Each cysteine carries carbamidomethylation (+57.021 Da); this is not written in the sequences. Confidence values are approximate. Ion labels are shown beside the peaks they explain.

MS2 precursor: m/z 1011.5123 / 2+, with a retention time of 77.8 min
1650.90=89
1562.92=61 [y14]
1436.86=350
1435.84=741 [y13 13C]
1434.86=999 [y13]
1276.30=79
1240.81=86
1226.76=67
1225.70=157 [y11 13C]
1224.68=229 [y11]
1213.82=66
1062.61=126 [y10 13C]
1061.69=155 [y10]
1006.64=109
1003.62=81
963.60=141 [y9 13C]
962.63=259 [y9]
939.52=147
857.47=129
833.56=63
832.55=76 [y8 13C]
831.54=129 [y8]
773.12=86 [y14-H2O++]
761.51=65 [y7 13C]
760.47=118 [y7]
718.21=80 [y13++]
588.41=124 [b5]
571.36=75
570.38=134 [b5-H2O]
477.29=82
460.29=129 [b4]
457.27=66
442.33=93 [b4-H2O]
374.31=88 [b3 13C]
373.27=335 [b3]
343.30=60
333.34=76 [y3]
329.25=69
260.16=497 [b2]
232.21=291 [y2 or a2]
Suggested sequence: CVLSQPIYVMAGQEITGR
P(correct): 99%
Modified residues: only the fixed ones; Chemical formula: C87H144N24O27S2; Mass error: +1.3 ppm; Share of listed intensity explained: 76%; Bonds covered: 10 of 17; Observed mass: 2021.010 Da; Stretches of unproven order: C1-V2, P6-I7, G12-I15, T16-R18

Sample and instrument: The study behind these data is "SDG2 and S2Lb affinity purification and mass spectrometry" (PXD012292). The origin of the sample is Arabidopsis thaliana. Affinity purification-mass spectrometry was used to identify proteins interacting with the Arabidopsis histone H3K4 methyltransferase SDG2 and the COMPASS-like subunit S2Lb. Immunoprecipitates from myc-SDG2 and S2Lb-GFP expressing seedlings were compared with wild-type seedling controls across biological replicates. Conditions of this sample: material: seedlings; time: 10 days old. enzyme=trypsin. Instrument for these spectra: Orbitrap Fusion. Fragments were measured at unit resolution, so match them within 0.5 m/z.